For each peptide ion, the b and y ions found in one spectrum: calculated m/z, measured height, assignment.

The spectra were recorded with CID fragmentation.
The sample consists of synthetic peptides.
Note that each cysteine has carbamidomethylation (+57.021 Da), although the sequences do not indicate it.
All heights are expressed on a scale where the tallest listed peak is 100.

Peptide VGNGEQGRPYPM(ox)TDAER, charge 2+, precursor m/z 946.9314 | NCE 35
1736.766 | 1 y15
1718.744 | 14 b16
1518.664 | 72 b14
1436.659 | 2 y12
1403.637 | 3 b13
1302.590 | 5 b12
1155.554 | 1 b11
1095.478 | 37 y9
1058.501 | 22 b10
998.425 | 2 y8
897.397 | 12 y16++
895.438 | 3 b9
868.886 | 8 y15++
859.876 | 3 b16++
835.361 | 14 y7
811.865 | 7 y14++
798.385 | 40 b8
783.354 | 5 y13++
759.836 | 2 b14++
738.309 | 3 y6
718.833 | 17 y12++
702.322 | 2 b13++
654.804 | 6 y11++
642.284 | 2 b7
626.293 | 3 y10++
591.273 | 7 y5
585.263 | 2 b6
490.226 | 6 y4
457.204 | 1 b5
448.223 | 1 b9++
375.199 | 100 y3

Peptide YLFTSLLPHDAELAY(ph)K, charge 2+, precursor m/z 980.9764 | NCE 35
1814.840 | 2 b15
1571.810 | 4 b14
1537.730 | 2 y13
1500.773 | 4 b13
1436.682 | 6 y12
1387.689 | 5 b12
1349.650 | 6 y11
1258.647 | 3 b11
1236.566 | 23 y10
1187.609 | 5 b10
1123.482 | 100 y9
1072.583 | 2 b9
1026.429 | 6 y8
935.524 | 1 b8
907.924 | 4 b15++
899.445 | 5 y15++
889.370 | 6 y7
842.903 | 10 y14++
838.471 | 8 b7
786.409 | 1 b14++
774.343 | 9 y6
769.369 | 4 y13++
750.890 | 1 b13++
725.387 | 6 b6
718.845 | 3 y12++
703.306 | 2 y5
675.329 | 2 y11++
618.787 | 2 y10++
612.303 | 2 b5
594.308 | 1 b10++
574.264 | 4 y4
562.245 | 3 y9++
525.271 | 2 b4
461.180 | 3 y3
424.223 | 1 b3
390.142 | 4 y2

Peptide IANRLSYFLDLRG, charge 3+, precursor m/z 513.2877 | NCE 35
970.499 | 2 y8
965.520 | 18 b8
883.467 | 6 y7
818.452 | 24 b7
731.912 | 3 b12++
720.404 | 30 y6
712.886 | 37 y12++
677.367 | 84 y11++
655.389 | 17 b6
653.861 | 9 b11++
620.346 | 2 y10++
597.319 | 28 b10++
573.336 | 84 y5
568.357 | 6 b5
542.295 | 3 y9++
539.806 | 16 b9++
485.753 | 55 y8++
483.264 | 32 b8++
460.251 | 100 y4
455.272 | 7 b4
442.237 | 17 y7++
409.730 | 11 b7++
360.706 | 29 y6++
345.224 | 36 y3
328.198 | 4 b6++
299.171 | 2 b3
287.171 | 14 y5++
284.682 | 1 b5++
232.140 | 2 y2
228.140 | 1 b4++
185.128 | 6 b2

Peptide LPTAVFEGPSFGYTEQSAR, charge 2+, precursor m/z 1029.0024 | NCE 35
1882.886 | 1 b18
1846.861 | 2 y17
1745.813 | 2 y16
1724.817 | 2 b16
1674.776 | 7 y15
1596.758 | 2 b15
1575.707 | 48 y14
1467.715 | 2 b14
1428.639 | 37 y13
1366.668 | 4 b13
1299.596 | 100 y12
1242.575 | 61 y11
1203.604 | 2 b12
1146.583 | 9 b11
1145.522 | 3 y10
1058.490 | 10 y9
999.515 | 4 b10
972.460 | 10 y18++
923.934 | 1 y17++
912.483 | 12 b9
911.422 | 34 y8
854.400 | 6 y7
815.430 | 16 b8
788.357 | 6 y14++
758.408 | 22 b7
714.823 | 1 y13++
691.337 | 10 y6
650.302 | 2 y12++
629.366 | 7 b6
590.289 | 4 y5
482.297 | 10 b5
461.247 | 4 y4
383.229 | 3 b4
333.188 | 2 y3

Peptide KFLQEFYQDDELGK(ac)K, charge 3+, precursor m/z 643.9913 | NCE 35
1443.643 | 2 b11
1314.600 | 2 b10
1199.573 | 6 b9
1137.542 | 6 y9
1084.546 | 12 b8
974.479 | 33 y8
956.488 | 47 b7
901.436 | 4 y14++
892.430 | 100 b14++
846.420 | 94 y7
827.902 | 29 y13++
807.378 | 9 b13++
793.424 | 58 b6
778.867 | 67 b12++
771.360 | 15 y12++
731.393 | 39 y6
722.325 | 60 b11++
707.330 | 20 y11++
657.804 | 16 b10++
616.366 | 33 y5
600.290 | 36 b9++
569.275 | 30 y9++
542.777 | 42 b8++
517.313 | 21 b4
487.324 | 83 y4
478.747 | 43 b7++
423.714 | 14 y7++
397.216 | 12 b6++
389.255 | 20 b3
374.240 | 85 y3
323.682 | 1 b5++
317.218 | 15 y2
276.171 | 2 b2
244.166 | 2 y4++
195.131 | 1 b3++

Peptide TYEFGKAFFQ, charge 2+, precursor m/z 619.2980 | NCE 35
1091.520 | 58 b9
973.478 | 100 y8
944.451 | 91 b8
844.435 | 71 y7
797.383 | 20 b7
726.346 | 17 b6
697.367 | 61 y6
640.345 | 8 y5
598.251 | 50 b5
568.774 | 3 y9++
546.263 | 20 b9++
541.229 | 64 b4
512.250 | 23 y4
487.243 | 6 y8++
472.729 | 21 b8++
441.213 | 17 y3
422.721 | 3 y7++
399.195 | 3 b7++
394.161 | 45 b3
363.676 | 3 b6++
294.145 | 65 y2
265.118 | 44 b2

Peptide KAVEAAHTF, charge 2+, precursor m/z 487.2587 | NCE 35
845.415 | 37 y8
808.431 | 3 b8
774.378 | 19 y7
707.383 | 45 b7
675.310 | 12 y6
570.325 | 10 b6
546.267 | 9 y5
499.287 | 3 b5
475.230 | 9 y4
428.250 | 6 b4
423.211 | 4 y8++
404.193 | 100 y3
387.693 | 3 y7++
354.195 | 26 b7++
299.208 | 6 b3
267.134 | 30 y2
200.139 | 5 b2
166.086 | 6 y1

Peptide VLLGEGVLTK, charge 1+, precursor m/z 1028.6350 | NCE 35
929.567 | 9 y9
882.529 | 20 b9
816.483 | 89 y8
781.482 | 37 b8
703.398 | 100 y7
668.398 | 84 b7
646.377 | 17 y6
569.329 | 39 b6
517.334 | 81 y5
512.308 | 10 b5
460.313 | 12 y4
383.265 | 16 b4
361.245 | 15 y3
326.244 | 5 b3

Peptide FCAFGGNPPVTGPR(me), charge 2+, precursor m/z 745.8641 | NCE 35
1302.594 | 1 b13
1183.622 | 6 y12
1148.519 | 5 b11
1112.585 | 9 y11
1047.472 | 5 b10
965.516 | 21 y10
908.495 | 7 y9
851.350 | 8 b8
754.298 | 5 b7
737.430 | 100 y7
672.330 | 2 y13++
640.255 | 9 b6
592.315 | 2 y12++
583.233 | 4 b5
556.796 | 2 y11++
543.325 | 1 y5
526.212 | 5 b4
483.262 | 2 y10++
444.257 | 9 y4
426.240 | 1 y8++
379.143 | 5 b3
369.219 | 2 y7++
343.209 | 4 y3
308.106 | 2 b2
286.187 | 2 y2

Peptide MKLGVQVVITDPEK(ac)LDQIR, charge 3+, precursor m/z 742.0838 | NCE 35
1410.766 | 1 b13
1369.732 | 4 y11
1256.648 | 11 y10
1184.671 | 39 b11
1155.600 | 12 y9
1069.644 | 13 b10
1047.102 | 1 y18++
1040.573 | 44 y8
1025.566 | 16 b18++
983.054 | 3 y17++
968.596 | 22 b9
943.521 | 5 y7
926.512 | 3 y16++
904.995 | 8 b16++
855.512 | 26 b8
848.467 | 3 y14++
847.482 | 9 b15++
814.478 | 13 y6
790.939 | 12 b14++
784.438 | 2 y13++
756.444 | 11 b7
705.887 | 5 b13++
685.370 | 23 y11++
657.375 | 6 b6
644.373 | 23 y5
641.365 | 3 b12++
628.828 | 13 y10++
592.839 | 24 b11++
578.304 | 13 y9++
535.326 | 4 b10++
531.289 | 25 y4
529.317 | 4 b5
520.790 | 100 y8++
484.802 | 4 b9++
428.260 | 3 b8++
416.262 | 7 y3
407.743 | 3 y6++
378.725 | 2 b7++
373.227 | 2 b3
288.203 | 4 y2
260.143 | 2 b2

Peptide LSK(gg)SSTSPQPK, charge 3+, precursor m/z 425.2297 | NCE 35
805.405 | 4 b7
744.389 | 1 y7
718.373 | 4 b6
657.357 | 8 y6
617.325 | 7 b5
580.799 | 25 y10++
556.309 | 43 y5
537.283 | 31 y9++
530.293 | 4 b4
515.762 | 6 b9++
469.277 | 100 y4
443.261 | 8 b3
416.214 | 51 y8++
403.206 | 38 b7++
372.698 | 3 y7++
372.224 | 10 y3
359.690 | 23 b6++
329.182 | 17 y6++
309.166 | 7 b5++
278.658 | 19 y5++
244.166 | 5 y2
235.142 | 15 y4++
222.134 | 1 b3++
201.123 | 10 b2
186.616 | 2 y3++

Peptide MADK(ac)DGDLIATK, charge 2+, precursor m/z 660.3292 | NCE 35
1188.611 | 10 y11
1173.546 | 9 b11
1117.573 | 46 y10
1072.498 | 14 b10
1002.547 | 41 y9
1001.461 | 43 b9
888.377 | 15 b8
832.441 | 100 y8
775.293 | 12 b7
717.414 | 60 y7
603.244 | 33 b5
594.809 | 28 y11++
587.276 | 1 b11++
559.290 | 75 y10++
545.366 | 20 y5
536.753 | 1 b10++
501.777 | 10 y9++
488.217 | 21 b4
432.282 | 23 y4
416.724 | 1 y8++
319.198 | 55 y3
318.112 | 9 b3
248.160 | 14 y2
203.085 | 5 b2